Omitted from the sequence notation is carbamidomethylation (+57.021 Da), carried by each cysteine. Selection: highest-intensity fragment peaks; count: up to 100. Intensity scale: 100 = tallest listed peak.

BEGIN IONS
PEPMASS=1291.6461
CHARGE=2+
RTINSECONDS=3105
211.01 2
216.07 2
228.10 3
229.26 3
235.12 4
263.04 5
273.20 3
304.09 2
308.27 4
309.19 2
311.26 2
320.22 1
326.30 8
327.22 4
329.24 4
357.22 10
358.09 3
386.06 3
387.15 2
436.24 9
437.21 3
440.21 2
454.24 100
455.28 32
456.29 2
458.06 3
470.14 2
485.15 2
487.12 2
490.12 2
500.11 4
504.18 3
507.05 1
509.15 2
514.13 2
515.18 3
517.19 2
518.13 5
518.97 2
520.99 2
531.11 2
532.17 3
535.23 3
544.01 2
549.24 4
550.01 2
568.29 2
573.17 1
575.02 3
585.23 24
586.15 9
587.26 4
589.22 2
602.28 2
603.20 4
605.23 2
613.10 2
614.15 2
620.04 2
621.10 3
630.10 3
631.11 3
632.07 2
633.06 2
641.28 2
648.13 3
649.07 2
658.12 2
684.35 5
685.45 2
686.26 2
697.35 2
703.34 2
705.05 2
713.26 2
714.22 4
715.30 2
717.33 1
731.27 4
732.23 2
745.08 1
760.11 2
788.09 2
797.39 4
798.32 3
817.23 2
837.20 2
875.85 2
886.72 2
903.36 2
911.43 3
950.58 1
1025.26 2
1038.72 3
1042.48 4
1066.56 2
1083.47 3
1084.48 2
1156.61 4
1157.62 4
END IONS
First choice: VYGTNLTGNYANSANMNLVMPPIK
Certainty: 0.99
PTMs: none | Molecular formula: C113H180N30O35S2 | Monoisotopic mass: 2581.2669 Da | Mass error: +4.2 ppm | Species: Bacillus subtilis | Measured neutral mass: 2581.278 Da
Assignments: 454.24 y_4, 455.28 y_4 iso1, 585.23 y_5, 357.22 y_3, 436.24 y_4-18, 586.15 y_5 iso1, 684.35 y_6, 263.04 b_2, 518.13 b_5-17, 797.39 y_7, 235.12 a_2, 1042.48 y_9, 1156.61 y_10, 731.27 b_7-18, 1083.47 b_10, 911.43 y_8, 358.09 y_3 iso1, 798.32 y_7 iso1, 535.23 b_5, 1084.48 b_10 iso1, 903.36 b_9-17, 685.45 y_6 iso1, 518.97 b_5-17 iso1

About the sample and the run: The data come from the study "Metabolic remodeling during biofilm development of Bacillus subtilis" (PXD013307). The sample derives from Bacillus subtilis subsp. subtilis NCIB 3610 = ATCC 6051 = DSM 10. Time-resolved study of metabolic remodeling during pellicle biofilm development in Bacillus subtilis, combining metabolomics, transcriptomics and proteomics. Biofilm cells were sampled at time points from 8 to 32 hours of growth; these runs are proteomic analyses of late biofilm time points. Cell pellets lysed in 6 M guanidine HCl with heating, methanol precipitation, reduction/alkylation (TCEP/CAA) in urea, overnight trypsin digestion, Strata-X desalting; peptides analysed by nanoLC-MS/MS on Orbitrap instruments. The digest was prepared with trypsin. Fragment ions were generated by HCD. Fragment tolerance: 0.5 m/z.